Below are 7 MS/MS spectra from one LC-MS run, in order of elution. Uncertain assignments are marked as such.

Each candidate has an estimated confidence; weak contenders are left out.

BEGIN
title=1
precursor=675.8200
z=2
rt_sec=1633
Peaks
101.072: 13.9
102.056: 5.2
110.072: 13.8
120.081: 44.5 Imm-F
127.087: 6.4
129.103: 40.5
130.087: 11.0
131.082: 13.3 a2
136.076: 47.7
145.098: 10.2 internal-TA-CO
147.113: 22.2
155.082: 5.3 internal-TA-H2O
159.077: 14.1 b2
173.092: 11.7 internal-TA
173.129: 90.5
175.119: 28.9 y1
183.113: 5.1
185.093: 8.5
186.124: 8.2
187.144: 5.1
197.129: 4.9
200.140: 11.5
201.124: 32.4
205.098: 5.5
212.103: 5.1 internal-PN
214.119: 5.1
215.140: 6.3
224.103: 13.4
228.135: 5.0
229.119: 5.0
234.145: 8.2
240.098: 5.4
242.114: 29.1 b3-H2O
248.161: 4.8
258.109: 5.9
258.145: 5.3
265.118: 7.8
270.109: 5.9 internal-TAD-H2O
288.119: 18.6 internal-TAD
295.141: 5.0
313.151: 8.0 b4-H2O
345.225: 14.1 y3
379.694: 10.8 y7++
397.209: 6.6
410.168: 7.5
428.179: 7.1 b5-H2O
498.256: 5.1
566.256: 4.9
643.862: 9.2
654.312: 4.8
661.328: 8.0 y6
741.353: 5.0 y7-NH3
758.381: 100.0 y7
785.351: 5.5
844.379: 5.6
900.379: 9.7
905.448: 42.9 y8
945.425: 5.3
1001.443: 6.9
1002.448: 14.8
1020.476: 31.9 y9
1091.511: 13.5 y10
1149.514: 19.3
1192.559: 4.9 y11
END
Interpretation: GTTADFPNSDAVR
Confidence in the match: fair
Alternative assignments: none

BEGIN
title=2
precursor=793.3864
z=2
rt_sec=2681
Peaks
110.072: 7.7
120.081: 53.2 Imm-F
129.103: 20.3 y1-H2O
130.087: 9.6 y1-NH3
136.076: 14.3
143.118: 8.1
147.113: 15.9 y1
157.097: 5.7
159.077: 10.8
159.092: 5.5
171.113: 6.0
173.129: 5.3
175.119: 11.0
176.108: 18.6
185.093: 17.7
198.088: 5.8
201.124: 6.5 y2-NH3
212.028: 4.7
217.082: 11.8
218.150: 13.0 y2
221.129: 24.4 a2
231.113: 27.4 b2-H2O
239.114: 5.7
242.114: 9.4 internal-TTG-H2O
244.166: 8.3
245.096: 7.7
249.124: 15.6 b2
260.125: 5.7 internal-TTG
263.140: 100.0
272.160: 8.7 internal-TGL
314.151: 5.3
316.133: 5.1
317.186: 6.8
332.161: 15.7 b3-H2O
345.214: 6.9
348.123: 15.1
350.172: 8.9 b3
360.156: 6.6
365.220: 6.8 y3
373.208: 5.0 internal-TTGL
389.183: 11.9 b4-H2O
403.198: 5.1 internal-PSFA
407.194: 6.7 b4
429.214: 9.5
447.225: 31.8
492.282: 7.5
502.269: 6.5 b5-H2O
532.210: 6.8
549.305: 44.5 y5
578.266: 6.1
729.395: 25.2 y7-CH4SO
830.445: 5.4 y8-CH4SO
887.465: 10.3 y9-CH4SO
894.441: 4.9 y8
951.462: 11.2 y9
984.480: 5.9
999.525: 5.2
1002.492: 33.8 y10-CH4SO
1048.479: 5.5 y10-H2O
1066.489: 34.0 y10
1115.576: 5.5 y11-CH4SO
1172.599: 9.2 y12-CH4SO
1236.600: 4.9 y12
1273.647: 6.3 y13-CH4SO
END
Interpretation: FTTGLN[Deamidated]GTPM[Oxidation]PSFAK
Confidence in the match: good
Alternative assignments: none

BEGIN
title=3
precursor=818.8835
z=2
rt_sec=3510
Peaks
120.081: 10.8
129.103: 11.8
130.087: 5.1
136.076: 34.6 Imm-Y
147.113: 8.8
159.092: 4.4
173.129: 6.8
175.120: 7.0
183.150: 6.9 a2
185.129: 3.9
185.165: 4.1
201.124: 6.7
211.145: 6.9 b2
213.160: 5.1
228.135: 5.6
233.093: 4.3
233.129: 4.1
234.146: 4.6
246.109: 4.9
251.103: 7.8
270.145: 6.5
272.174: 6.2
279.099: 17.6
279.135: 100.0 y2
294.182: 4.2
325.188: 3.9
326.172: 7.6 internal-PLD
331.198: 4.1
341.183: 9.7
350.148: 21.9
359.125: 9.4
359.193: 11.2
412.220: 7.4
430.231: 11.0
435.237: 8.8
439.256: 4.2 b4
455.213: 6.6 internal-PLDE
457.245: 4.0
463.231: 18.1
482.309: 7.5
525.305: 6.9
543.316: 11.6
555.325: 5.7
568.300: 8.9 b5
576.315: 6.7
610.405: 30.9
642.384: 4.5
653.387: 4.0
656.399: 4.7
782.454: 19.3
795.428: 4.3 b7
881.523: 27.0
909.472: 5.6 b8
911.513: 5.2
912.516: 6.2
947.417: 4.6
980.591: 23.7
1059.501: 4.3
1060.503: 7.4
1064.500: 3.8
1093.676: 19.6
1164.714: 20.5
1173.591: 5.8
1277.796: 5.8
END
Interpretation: LPLDELNNYDGNPY
Confidence in the match: good
Alternative assignments: none

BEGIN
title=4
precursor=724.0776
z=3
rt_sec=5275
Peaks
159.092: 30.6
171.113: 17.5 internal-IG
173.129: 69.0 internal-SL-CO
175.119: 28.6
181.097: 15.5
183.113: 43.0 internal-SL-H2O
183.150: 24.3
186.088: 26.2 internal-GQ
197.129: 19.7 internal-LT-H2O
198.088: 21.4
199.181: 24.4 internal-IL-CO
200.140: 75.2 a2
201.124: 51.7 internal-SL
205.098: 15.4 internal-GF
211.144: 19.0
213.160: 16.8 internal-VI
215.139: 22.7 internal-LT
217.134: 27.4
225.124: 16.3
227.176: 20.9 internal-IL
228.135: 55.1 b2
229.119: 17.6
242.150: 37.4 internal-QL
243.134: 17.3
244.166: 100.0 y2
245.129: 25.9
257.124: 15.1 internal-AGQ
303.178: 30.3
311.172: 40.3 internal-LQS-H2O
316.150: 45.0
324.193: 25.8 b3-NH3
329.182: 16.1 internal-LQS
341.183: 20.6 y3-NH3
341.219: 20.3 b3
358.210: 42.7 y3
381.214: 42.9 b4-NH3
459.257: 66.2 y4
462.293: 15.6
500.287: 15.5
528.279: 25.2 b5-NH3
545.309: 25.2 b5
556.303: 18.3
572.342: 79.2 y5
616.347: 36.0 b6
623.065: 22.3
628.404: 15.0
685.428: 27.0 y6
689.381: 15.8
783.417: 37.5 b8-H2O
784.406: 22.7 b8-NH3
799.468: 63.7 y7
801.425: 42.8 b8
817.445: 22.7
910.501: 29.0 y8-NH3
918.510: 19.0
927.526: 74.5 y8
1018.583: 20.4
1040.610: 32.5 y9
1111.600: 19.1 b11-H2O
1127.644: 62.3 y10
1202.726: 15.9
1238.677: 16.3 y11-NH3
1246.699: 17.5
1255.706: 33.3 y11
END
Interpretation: QVIGFAGQLQSLQNILTNPK selected as M+1
Confidence in the match: firm
Alternative assignments: none

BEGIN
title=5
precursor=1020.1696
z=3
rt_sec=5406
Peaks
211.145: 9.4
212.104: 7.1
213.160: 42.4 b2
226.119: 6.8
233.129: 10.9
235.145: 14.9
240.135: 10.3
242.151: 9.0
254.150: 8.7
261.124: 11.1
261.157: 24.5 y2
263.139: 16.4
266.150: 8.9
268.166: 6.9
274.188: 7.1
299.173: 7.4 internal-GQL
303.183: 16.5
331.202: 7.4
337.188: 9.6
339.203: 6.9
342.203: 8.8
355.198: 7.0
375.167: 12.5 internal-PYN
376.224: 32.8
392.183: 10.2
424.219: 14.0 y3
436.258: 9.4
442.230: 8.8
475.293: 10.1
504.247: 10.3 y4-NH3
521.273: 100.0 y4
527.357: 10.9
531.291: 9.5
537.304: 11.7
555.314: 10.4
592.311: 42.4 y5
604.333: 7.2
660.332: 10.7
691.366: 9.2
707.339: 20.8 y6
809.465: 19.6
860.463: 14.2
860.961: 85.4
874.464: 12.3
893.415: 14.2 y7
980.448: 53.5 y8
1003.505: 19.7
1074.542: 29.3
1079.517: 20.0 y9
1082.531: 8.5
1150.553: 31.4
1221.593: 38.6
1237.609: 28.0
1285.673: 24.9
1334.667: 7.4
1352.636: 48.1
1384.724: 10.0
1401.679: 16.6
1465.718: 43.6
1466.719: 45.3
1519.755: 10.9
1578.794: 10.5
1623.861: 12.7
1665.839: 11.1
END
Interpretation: LVFVESPYMNWGVGQLASVSWDAPYNK selected as M+1
Confidence in the match: fair
Alternative assignments: LVFVESPYMN[Deamidated]WGVGQLASVSWDAPYNK, speculative

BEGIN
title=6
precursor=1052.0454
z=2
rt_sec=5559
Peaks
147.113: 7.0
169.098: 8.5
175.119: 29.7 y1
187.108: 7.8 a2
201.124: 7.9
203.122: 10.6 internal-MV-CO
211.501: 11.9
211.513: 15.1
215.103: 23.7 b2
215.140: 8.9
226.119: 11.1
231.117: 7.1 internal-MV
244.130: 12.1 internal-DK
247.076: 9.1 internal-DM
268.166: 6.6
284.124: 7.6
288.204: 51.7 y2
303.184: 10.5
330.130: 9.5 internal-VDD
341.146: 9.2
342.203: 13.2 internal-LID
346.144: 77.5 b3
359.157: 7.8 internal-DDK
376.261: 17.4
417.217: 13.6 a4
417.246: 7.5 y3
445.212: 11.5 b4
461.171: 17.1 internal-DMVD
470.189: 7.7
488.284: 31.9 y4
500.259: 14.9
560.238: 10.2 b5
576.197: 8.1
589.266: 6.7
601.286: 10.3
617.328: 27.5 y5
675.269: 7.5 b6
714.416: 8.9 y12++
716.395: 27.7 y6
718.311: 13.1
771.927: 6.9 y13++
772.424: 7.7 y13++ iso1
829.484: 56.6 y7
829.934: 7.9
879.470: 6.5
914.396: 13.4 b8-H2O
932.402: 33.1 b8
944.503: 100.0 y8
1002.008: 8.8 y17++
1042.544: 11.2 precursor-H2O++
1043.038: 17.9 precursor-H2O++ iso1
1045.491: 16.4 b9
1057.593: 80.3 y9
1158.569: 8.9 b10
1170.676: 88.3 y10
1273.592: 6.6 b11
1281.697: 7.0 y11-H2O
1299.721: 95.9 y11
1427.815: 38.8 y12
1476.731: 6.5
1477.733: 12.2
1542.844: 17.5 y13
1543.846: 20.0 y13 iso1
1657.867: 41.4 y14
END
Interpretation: VDMVDDKELIDLVEAEIR selected as M+1
Confidence in the match: firm
Alternative assignments: none

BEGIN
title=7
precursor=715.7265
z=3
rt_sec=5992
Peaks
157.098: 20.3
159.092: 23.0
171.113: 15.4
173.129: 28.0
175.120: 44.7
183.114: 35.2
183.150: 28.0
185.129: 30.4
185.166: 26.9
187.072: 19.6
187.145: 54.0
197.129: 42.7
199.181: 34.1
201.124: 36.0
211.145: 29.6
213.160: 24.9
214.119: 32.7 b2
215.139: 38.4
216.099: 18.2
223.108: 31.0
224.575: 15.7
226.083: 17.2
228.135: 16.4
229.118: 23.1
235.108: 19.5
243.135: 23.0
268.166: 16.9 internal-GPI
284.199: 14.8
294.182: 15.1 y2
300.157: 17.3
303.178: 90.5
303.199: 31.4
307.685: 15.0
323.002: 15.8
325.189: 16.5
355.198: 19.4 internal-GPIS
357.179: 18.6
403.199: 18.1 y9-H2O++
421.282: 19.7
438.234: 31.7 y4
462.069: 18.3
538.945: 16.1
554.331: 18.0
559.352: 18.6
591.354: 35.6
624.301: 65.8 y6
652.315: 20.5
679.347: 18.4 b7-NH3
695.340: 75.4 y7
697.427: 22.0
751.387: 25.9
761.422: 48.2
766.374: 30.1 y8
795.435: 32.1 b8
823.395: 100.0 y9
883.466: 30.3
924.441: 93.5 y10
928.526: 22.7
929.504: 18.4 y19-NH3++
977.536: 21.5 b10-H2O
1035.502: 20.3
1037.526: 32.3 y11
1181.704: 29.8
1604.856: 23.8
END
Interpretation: VNGPISQVVTLITGAAGESGFK
Confidence in the match: good
Alternative assignments: none

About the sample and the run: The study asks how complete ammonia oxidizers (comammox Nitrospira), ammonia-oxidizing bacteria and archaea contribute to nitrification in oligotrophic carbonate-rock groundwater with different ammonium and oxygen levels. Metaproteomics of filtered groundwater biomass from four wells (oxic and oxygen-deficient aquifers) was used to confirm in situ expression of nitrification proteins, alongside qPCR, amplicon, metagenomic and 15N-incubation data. Experimental condition: material: groundwater filter biomass (0.2 µm); setting: karstic carbonate rock aquifer groundwater; extract: phenol-chloroform protein extract, in-gel tryptic digest. Enzyme: trypsin. The spectra come from Q Exactive HF, and fragmentation was by HCD.